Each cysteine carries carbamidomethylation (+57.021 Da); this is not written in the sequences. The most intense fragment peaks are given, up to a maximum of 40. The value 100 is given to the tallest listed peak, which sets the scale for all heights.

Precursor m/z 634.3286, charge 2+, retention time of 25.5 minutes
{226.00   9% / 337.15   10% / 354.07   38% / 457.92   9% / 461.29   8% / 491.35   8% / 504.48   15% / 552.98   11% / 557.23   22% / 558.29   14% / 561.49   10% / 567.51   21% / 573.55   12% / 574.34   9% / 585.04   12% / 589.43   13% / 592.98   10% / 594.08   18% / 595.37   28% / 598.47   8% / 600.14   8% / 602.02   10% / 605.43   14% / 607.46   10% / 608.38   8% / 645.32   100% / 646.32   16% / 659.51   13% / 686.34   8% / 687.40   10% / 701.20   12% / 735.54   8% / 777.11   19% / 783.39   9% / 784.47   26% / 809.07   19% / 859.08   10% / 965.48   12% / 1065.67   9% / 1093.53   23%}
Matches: {"(pyro)-QNQLRPSSAQR": "confident, 99%"}
PTMs: cyclisation to pyroglutamate on the N-terminus | Molecular formula: C51H86N20O18 | Mass error: -0.2 ppm | Explained intensity: 44% | Bonds covered: 6 of 10 | Organism: Mus musculus
Labelled peaks: b2 226.00; b3-NH3 337.15; b3 354.07; y8 2+ 457.92; y4 461.29; b5-H2O 605.43; y6 645.32; y6 13C 646.32; y7-H2O 783.39; y7-NH3 784.47; b9 965.48; b10 1093.53

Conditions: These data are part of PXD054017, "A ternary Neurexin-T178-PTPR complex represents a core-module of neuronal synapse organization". Species listed for the study: Mus musculus and Rattus norvegicus. Experimental condition: material: brain membrane fraction; treatment: affinity purification with anti-NRX3; method: Orbitrap Elite, CID top10. The peptides result from digestion with trypsin. The fragment scans are low resolution (about ±0.5 m/z).